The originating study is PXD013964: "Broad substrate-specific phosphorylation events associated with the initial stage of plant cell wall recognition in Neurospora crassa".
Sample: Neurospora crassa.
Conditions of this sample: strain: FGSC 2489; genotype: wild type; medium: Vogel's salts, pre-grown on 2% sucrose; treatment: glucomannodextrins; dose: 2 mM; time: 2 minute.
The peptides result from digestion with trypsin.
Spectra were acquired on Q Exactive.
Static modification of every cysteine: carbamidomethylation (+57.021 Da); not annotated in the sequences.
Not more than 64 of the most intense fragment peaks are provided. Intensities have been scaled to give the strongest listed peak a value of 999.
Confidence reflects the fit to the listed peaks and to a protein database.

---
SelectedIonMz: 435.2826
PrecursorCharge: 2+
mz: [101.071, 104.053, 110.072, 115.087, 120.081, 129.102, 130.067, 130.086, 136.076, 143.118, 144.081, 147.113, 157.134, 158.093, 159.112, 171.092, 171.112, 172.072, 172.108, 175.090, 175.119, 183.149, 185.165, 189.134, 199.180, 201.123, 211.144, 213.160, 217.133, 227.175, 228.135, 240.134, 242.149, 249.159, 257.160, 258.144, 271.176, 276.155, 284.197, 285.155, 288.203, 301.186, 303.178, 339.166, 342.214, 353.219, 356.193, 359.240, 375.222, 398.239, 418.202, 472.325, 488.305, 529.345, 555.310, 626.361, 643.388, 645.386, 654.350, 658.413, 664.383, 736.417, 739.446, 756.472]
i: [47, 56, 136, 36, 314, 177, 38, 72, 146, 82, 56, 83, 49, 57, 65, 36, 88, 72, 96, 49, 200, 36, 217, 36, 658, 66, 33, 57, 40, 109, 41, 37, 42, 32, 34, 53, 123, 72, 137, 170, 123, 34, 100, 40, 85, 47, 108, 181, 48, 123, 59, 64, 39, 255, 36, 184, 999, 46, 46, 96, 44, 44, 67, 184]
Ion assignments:
ion	m/z
y(1)	189.134
y(2)	288.203
y(3)	359.240
y(4)	472.325
y(5)	529.345
y(6)	643.388
y(7)	756.472
b(2)	227.175
b(4)	398.239
y(1)-17	172.108
y(2)-17	271.176
y(3)-17	342.214
y(6)-17	626.361
y(7)-17	739.446
a(2)	199.180
GL-28 internal	143.118
GL internal	171.112
NG internal	172.072
LN internal	228.135
GLA internal	242.149
LAV internal	284.197
LNG internal	285.155
NGLA internal	356.193
Proposed peptide: LLNGLAVR[+14.0157] 0.75
Precursor neutral mass: 868.551 Da